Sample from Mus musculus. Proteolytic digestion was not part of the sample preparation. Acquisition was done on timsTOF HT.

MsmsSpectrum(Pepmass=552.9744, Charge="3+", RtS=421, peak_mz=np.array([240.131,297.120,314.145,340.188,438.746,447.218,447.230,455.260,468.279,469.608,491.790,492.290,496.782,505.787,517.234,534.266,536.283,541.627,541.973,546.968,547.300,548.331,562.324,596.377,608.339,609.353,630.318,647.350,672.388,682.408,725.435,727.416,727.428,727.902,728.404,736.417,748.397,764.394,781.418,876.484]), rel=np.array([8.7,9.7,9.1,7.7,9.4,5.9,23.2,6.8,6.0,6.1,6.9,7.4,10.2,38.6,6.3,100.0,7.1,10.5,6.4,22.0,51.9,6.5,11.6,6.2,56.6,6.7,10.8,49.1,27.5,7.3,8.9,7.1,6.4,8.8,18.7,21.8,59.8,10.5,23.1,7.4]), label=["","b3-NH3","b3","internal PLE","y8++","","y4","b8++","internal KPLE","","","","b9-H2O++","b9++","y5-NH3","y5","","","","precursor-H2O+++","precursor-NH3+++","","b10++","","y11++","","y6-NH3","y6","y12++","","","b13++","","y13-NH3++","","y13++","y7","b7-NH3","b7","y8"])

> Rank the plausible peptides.
GQQKPLEKTISSRAN
Confidence: almost certain

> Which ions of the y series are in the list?
y4, y5, y6, y7, y8, y11, y12 and y13.